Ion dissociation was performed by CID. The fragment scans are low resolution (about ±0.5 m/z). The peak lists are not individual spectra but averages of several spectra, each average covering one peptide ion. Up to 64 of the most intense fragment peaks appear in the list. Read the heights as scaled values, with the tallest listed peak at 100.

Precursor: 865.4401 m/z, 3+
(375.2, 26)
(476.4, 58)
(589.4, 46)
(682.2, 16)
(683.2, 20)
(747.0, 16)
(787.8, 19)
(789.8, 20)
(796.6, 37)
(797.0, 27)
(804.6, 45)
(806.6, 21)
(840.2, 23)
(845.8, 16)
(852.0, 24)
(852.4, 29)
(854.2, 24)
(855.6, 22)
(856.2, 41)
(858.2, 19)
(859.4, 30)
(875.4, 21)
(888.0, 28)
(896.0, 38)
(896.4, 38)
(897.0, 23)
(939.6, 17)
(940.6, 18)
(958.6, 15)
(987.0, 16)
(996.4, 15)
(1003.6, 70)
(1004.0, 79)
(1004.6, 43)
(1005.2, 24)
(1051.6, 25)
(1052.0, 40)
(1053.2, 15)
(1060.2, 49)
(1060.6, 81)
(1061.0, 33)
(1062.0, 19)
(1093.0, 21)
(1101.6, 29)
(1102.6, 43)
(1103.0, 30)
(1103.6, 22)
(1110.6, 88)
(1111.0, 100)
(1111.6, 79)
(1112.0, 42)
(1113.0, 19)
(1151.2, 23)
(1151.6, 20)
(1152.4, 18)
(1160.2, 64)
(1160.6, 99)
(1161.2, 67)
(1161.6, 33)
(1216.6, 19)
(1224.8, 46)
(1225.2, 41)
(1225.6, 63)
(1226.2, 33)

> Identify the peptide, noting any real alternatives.
NNHQEEISDLLAQVQASQITVEK (prob. 0.99)

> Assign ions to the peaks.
{"b20^2+": 1111.0, "y9": 1003.6, "b21^2+": 1160.2, "y4": 476.4, "b19^2+": 1060.2, "y5": 589.4, "b22^2+": 1224.8, "y7": 804.6, "y10": 1102.6, "b16^2+": 896.0, "b14^2+": 796.6, "b20-H2O^2+": 1101.6, "y3": 375.2, "b21-H2O^2+": 1151.2, "y8": 875.4, "y21^3+": 789.8, "b12^2+": 683.2, "b17^2+": 939.6, "b13^2+": 747.0, "y18^2+": 987.0}

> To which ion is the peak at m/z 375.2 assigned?
m/z 375.2 corresponds to y3, i.e. the last 3 residues (VEK), charge 1+.